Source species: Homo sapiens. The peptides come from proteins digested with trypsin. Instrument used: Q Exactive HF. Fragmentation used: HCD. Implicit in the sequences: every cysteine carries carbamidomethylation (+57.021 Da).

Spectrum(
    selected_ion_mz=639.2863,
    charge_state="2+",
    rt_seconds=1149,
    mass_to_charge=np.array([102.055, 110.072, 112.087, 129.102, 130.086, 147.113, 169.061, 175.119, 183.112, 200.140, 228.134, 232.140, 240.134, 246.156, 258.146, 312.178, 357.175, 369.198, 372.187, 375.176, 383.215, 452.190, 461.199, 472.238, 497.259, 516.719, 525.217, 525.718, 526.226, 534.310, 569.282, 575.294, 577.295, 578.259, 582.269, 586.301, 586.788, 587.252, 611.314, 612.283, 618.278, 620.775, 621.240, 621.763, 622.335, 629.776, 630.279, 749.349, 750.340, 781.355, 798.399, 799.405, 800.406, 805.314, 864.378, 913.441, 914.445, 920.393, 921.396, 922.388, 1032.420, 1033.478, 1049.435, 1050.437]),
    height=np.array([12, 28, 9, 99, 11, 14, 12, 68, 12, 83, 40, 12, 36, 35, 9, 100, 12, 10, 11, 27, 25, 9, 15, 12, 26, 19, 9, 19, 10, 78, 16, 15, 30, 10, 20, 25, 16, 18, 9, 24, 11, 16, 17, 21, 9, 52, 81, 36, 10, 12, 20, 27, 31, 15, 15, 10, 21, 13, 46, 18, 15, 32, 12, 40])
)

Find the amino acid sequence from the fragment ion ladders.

A neutral mass of 1276.558 Da follows from the precursor at m/z 639.2863 with charge 2+.

Stepping through the y ions from the C-terminus, beginning from water plus a proton (19.018):
y1 175.119: +156.101 = R
y2 232.140: +57.021 = G
y3 369.198: +137.058 = H
y4 497.259: +128.061 = Q
y5 612.283: +115.024 = D
y6 749.349: +137.066 = H
y7 864.378: +115.029 = maybe D
y8 921.396: +57.018 = G
y9 1050.437: +129.041 = E
From the end of the y ladder to the whole peptide (MH+): 227.13 = a gap consistent with A + R, or L/I + N, or Q + V

b-ion series, N-terminus onward, starting at 1.007 (a proton):
b2 228.134: +227.127 = a gap consistent with A + R, or L/I + N, or Q + V
b3 357.175: +129.041 = E

Sequence with mass gaps: <gap 227.127>EG<gap 115.029>HDQHGR.

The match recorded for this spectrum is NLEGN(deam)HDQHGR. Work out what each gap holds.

227.127 = NL (calculated 227.127)
115.029 = N(deam) (calculated 115.027)
Whole peptide: calculated 1276.554 Da, measured 1276.558.

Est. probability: 0.99
Fragment assignments: y1 (175.12) | y2 (232.14) | y3 (369.20) | y4 (497.26) | y5 (612.28) | y6 (749.35) | y6²⁺ (375.18) | y7 (864.38) | y8 (921.40) | y8²⁺ (461.20) | y9 (1050.44) | y9²⁺ (525.72) | y10²⁺ (582.27) | b2 (228.13) | b3 (357.18) | y8-H2O²⁺ (452.19) | y9-H2O (1032.42) | y9-H2O²⁺ (516.72) | a2 (200.14) | prec-H2O²⁺ (630.28) | E immonium (102.06) | H immonium (110.07) | R-NH3 immonium (112.09)